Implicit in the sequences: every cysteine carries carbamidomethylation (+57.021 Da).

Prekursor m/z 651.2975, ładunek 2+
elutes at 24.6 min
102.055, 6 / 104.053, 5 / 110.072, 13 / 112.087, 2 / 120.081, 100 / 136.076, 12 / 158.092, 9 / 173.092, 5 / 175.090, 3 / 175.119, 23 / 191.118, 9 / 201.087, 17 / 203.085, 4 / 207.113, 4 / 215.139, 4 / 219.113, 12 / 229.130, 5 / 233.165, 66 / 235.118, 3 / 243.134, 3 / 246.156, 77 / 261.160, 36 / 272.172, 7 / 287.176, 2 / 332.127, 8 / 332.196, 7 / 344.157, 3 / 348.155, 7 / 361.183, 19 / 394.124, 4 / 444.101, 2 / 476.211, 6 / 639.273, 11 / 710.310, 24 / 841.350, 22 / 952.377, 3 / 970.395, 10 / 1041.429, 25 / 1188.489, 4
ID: LFAEMAYDDAR
Probability: 0.99
PTMs: none; Formula: C57H84N14O19S; Bonds covered: 10 of 10; Measured neutral mass: 1300.580 Da; Order taken from the database: none
Peak identities: 120.081 is imm(F), 246.156 is y2, 233.165 is a2, 261.160 is b2, 1041.429 is y9, 710.310 is y6, 175.119 is y1, 841.350 is y7, 361.183 is y3, 201.087 is int. AE, 219.113 is int. FA, 136.076 is imm(Y), 639.273 is y5, 970.395 is y8, 191.118 is int. FA-CO, 158.092 is y1-NH3, 332.127 is int. AEM, 348.155 is int. FAE, 332.196 is b3, 102.055 is imm(E), 476.211 is y4, 104.053 is imm(M), 229.130 is y2-NH3, 173.092 is int. AE-CO, 203.085 is int. MA, 1188.489 is y10, 394.124 is int. YDD, 952.377 is y8-H2O, 175.090 is int. MA-CO, 344.157 is y3-NH3, 112.087 is imm(R-NH3)

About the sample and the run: Digested with trypsin. Run on Q Exactive.